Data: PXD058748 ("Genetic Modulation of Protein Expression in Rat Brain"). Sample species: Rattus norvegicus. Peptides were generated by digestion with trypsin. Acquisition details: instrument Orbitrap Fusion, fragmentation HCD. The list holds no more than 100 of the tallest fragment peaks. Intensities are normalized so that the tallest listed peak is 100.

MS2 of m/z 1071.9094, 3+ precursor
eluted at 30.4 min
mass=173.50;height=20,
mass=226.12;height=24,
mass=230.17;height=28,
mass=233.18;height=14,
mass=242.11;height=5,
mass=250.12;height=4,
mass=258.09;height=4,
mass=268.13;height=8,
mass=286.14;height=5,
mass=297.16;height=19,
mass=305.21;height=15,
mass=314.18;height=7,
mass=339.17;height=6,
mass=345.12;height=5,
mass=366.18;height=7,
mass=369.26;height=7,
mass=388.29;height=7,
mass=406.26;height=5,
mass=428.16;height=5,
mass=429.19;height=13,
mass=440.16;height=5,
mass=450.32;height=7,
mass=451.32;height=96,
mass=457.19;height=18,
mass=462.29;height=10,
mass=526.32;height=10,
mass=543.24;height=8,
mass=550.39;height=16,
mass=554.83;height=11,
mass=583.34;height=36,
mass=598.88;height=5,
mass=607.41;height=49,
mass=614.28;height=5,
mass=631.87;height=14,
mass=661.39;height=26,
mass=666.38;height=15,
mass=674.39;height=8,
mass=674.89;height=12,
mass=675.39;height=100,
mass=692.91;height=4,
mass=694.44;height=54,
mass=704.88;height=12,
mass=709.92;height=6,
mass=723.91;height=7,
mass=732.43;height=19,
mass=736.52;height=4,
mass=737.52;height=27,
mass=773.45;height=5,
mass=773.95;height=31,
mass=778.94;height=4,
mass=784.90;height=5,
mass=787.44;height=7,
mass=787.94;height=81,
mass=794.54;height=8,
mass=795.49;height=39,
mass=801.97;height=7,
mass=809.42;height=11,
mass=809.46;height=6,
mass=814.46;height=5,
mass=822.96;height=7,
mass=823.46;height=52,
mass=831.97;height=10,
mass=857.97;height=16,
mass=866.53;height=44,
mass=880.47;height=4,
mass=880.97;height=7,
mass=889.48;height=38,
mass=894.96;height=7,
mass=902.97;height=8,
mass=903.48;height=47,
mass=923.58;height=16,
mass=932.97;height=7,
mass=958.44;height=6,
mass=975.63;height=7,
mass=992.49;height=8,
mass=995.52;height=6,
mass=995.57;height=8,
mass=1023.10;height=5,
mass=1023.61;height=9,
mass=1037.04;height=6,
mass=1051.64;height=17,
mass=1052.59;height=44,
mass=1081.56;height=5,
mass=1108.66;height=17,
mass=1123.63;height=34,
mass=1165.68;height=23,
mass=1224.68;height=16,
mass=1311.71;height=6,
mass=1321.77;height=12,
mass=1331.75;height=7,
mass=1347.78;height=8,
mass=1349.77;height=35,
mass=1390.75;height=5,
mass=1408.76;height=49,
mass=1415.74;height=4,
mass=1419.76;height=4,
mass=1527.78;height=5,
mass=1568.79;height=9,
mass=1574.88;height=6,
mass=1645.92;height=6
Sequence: [TMTpro]-K[TMTpro]GEQGGPSPQAC[Carbamidomethyl]PSTAGEATSGVK[TMTpro]
Reliability: 99%
Monoisotopic mass: 3212.6917 Da | Matched intensity: 74% | Protein match: Translation initiation factor eIF2B subunit delta (Eif2b4, Q63186) | Location: 119-142 | Protein's organism: Rattus norvegicus | Order taken from the database: none
Ions assigned:
226.12  PQ internal
242.11  GPS internal
258.09  C[Carbamidomethyl]P internal
268.13  PST-H2O internal
286.14  PST internal
297.16  PQA internal
305.21  tag ion
339.17  GPSP internal
345.12  C[Carbamidomethyl]PS internal
369.26  b(1)++
451.32  y(1)
457.19  PQAC[Carbamidomethyl] internal
462.29  b(3)++
526.32  b(4)++
543.24  PSTAGE internal
550.39  y(2)
554.83  b(5)++
583.34  b(6)++
607.41  y(3)
631.87  b(7)++
666.38  b(8)-H2O++
675.39  b(8)++
694.44  y(4)
704.88  y(12)++
723.91  b(9)++
737.52  b(1)
778.94  b(10)-H2O++
784.90  y(13)++
787.94  b(10)++
794.54  b(2)
795.49  y(5)
814.46  b(11)-H2O++
823.46  b(11)++
866.53  y(6)
894.96  b(12)-NH3++
903.48  b(12)++
923.58  b(3)
932.97  y(16)++
995.52  b(14)++
995.57  y(7)
1037.04  b(15)-H2O++
1051.64  b(4)
1052.59  y(8)
1081.56  b(16)++
1108.66  b(5)
1123.63  y(9)
1165.68  b(6)
1224.68  y(10)
1311.71  y(11)
1321.77  a(8)
1331.75  b(8)-H2O
1349.77  b(8)
1390.75  y(12)-H2O
1408.76  y(12)
1568.79  y(13)
1574.88  b(10)
1645.92  b(11)